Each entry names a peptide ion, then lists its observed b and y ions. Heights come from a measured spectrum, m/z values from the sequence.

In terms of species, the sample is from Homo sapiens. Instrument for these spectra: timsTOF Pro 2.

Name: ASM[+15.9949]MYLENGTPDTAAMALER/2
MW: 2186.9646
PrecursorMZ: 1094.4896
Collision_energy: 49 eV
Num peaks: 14
417.246 95 y3
488.283 80 y4
600.216 91 b5
690.360 74 y6
713.300 78 b6
761.397 55 y7
842.342 60 b7
1013.407 49 b9
1074.525 94 y10
1114.454 44 b10
1175.573 48 y11
1232.594 100 y12
1346.637 76 y13
1498.619 71 b14

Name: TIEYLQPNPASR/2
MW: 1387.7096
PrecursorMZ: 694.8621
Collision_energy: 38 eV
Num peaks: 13
344.182 31 b3
430.241 64 y4
507.245 29 b4
544.284 31 y5
620.329 33 b5
641.337 100 y6
748.388 26 b6
769.395 35 y7
882.479 22 y8
959.483 17 b8
1045.542 32 y9
1056.536 27 b9
1174.585 22 y10

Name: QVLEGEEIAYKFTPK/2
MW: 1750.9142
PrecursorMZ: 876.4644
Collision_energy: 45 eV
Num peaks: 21
244.166 70 y2
341.218 89 b3
345.213 58 y3
470.261 94 b4
492.282 83 y4
620.377 81 y5
656.325 19 b6
783.440 40 y6
785.368 38 b7
854.477 100 y7
898.452 36 b8
967.561 65 y8
969.489 54 b9
1096.604 42 y9
1132.552 25 b10
1225.646 70 y10
1282.668 68 y11
1407.715 48 b12
1411.710 20 y12
1508.763 48 b13
1524.794 32 y13

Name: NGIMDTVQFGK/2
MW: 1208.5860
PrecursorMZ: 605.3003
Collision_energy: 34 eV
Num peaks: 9
351.203 100 y3
479.261 26 y4
531.223 50 b5
679.377 82 y6
794.404 48 y7
859.398 19 b8
925.445 75 y8
1038.529 57 y9
1095.550 37 y10

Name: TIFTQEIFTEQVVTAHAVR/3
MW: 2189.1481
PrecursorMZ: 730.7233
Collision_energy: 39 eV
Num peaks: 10
362.207 39 b3
605.831 42 y11(2+)
654.368 6 y6
679.365 100 y12(2+)
753.437 25 y7
800.428 55 y14(2+)
914.981 66 y16(2+)
980.509 21 b8
1109.606 30 y10
1210.654 29 y11

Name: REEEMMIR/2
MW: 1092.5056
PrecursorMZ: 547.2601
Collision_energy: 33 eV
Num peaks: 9
286.151 58 b2
544.236 43 b4
550.284 100 y4
675.277 67 b5
679.327 40 y5
806.317 40 b6
808.369 30 y6
919.401 56 b7
937.412 34 y7

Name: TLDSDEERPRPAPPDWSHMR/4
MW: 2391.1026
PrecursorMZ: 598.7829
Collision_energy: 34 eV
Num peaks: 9
443.218 43 y3
464.708 59 y7(2+)
530.250 100 y4
675.330 50 y11(2+)
716.330 29 y5
838.897 74 b15(2+)
928.409 88 y7
946.411 9 b8
1025.462 43 y8

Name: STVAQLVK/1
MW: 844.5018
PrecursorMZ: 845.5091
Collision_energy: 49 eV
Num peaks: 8
288.155 32 b3
359.193 41 b4
487.251 30 b5
487.324 26 y4
558.361 31 y5
600.335 69 b6
657.429 26 y6
699.404 100 b7